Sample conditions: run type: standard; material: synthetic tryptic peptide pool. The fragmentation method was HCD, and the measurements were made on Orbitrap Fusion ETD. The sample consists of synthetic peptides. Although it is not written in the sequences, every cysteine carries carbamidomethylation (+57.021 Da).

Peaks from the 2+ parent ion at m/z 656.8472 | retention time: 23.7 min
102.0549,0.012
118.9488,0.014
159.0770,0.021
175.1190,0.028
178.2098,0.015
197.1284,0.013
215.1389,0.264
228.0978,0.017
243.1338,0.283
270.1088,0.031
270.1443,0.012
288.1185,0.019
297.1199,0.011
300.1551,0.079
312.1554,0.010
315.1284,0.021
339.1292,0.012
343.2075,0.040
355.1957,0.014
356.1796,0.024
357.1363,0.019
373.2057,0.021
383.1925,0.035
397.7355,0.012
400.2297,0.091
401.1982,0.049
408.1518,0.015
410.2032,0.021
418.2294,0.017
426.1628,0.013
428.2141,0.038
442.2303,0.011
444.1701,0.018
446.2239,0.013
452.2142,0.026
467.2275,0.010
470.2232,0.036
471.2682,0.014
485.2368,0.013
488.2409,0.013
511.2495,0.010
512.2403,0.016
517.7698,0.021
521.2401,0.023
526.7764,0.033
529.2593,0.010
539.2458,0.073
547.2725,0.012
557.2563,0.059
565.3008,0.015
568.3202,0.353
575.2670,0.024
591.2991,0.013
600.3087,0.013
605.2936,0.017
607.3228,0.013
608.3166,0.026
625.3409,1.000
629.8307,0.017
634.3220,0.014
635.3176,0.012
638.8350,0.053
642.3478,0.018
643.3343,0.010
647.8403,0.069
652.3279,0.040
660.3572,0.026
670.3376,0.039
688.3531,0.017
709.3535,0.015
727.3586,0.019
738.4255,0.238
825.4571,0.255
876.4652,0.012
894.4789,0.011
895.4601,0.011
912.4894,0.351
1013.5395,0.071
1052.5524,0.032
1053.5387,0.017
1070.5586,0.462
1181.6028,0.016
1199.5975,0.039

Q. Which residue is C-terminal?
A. Residue: arginine (R).

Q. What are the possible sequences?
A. LEGTSSIGPAGPAR
Estimated confidence: 0.99

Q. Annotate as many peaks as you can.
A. 102.0549: immonium E, 159.0770: int GT, 175.1190: y1, 215.1389: a2, 243.1338: b2, 270.1088: int EGT-H2O, 288.1185: int EGT, 300.1551: b3, 343.2075: y3, 355.1957: int SIGP, 383.1925: b4-H2O, 400.2297: y4, 470.2232: b5-H2O, 471.2682: y5, 526.7764: y12-H2O++, 547.2725: a6, 557.2563: b6-H2O, 568.3202: y6, 575.2670: b6, 591.2991: y13-H2O++, 600.3087: y13++, 608.3166: y7-NH3, 625.3409: y7, 647.8403: prec-H2O++, 660.3572: a7, 670.3376: b7-H2O, 688.3531: b7, 727.3586: b8-H2O, 738.4255: y8, 825.4571: y9, 894.4789: y10-H2O, 895.4601: b10-H2O, 912.4894: y10, 1013.5395: y11, 1052.5524: y12-H2O, 1053.5387: y12-NH3, 1070.5586: y12, 1199.5975: y13